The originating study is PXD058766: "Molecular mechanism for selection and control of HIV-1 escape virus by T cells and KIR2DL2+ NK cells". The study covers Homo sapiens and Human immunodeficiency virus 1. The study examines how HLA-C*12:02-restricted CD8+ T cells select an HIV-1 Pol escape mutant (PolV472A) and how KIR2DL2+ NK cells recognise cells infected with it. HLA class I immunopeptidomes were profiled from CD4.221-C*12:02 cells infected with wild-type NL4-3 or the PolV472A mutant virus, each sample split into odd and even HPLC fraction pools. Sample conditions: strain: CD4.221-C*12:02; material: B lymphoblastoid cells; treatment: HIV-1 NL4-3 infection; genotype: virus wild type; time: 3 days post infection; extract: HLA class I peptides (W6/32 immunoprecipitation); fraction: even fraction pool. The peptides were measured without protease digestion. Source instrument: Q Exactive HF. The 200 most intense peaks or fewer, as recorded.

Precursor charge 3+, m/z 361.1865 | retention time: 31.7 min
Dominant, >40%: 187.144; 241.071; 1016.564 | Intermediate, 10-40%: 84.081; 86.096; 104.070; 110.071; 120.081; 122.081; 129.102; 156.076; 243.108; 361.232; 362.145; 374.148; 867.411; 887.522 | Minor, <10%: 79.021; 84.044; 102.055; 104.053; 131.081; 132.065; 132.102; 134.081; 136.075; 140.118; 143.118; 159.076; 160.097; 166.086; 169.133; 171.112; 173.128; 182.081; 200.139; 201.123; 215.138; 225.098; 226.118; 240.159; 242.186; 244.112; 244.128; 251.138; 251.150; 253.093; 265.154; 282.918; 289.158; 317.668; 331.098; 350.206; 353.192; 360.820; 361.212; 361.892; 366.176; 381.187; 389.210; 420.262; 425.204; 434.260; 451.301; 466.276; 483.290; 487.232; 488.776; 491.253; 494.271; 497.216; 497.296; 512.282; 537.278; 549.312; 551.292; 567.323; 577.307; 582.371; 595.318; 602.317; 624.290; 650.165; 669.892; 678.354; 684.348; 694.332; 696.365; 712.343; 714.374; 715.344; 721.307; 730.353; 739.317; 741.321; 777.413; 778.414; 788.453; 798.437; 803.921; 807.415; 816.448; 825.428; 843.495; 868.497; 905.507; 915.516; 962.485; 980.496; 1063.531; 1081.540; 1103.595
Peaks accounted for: 156.076 = y1+; 243.108 = y2+; 374.148 = y3+; 487.232 = y4+; 624.290 = y5+; 739.317 = y6+; 867.411 = y7+; 980.496 = y8+; 215.138 = b2+; 595.318 = b5+; 225.098 = y2-H2O+; 721.307 = y6-H2O+; 425.204 = y7-H2O++; 962.485 = y8-H2O+; 577.307 = b5-H2O+; 289.158 = b5-H2O++; 187.144 = a2+; 567.323 = a5+; 1081.540 = precursor+; 366.176 = internal DHI; 381.187 = internal KDH; 494.271 = internal LKDH; 497.216 = internal DHIM; 84.081 = Imm-K-NH3; 86.096 = Imm-L/I; 104.053 = Imm-M; 110.071 = Imm-H; 244.112 = y2+ isotope
Leading candidate: TLKDHIMSH
Match confidence: secure
Formula: C46H76N14O14S
Theoretical neutral mass: 1080.5386 Da
Precursor error: -0.9 ppm
Share of listed intensity explained: 37%
Cleavages seen: 8 of 8
Species: Homo sapiens